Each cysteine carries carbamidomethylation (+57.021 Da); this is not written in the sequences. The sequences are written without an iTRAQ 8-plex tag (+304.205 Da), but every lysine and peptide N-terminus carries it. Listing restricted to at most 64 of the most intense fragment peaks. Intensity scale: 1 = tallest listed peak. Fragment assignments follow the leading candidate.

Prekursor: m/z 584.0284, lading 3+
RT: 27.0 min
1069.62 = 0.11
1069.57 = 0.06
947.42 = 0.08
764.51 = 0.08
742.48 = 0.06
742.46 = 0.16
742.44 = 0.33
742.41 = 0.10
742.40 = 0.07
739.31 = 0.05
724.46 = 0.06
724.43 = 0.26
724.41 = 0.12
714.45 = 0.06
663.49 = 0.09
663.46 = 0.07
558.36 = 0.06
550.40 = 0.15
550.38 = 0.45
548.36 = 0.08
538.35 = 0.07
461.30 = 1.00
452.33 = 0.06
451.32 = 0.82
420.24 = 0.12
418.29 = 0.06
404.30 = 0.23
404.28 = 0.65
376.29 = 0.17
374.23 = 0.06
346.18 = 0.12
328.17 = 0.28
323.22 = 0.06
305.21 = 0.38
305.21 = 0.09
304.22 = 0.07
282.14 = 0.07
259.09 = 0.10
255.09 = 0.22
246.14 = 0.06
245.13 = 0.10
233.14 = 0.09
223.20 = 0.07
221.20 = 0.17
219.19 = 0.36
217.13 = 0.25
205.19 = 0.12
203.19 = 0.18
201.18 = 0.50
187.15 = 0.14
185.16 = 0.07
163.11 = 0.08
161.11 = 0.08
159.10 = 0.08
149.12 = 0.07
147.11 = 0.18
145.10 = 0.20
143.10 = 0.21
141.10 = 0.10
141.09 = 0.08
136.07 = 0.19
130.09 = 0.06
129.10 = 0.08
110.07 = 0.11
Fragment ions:
  282.14 internal PPS
  305.21 cleaved tag
  346.18 internal PFT
  376.29 a1
  404.28 b1
  451.32 y1
  461.30 b2
  550.38 y2
  558.36 b3
  663.46 y3
  724.43 b5-H2O
  742.44 b5
  764.51 y4
  1069.62 b8-H2O
First choice: VGPPSPFTIVK
P(correct): 99%
Formula: C69[13C]14H136N18[15N]2O20; Bonds covered: 8 of 10; Order not fixed by the main ion series: P4-S5, P6-F7

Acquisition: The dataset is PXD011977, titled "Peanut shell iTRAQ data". Sample source (organism): Arachis hypogaea. Proteins were subjected to digestion with trypsin. The data come from TripleTOF 5600.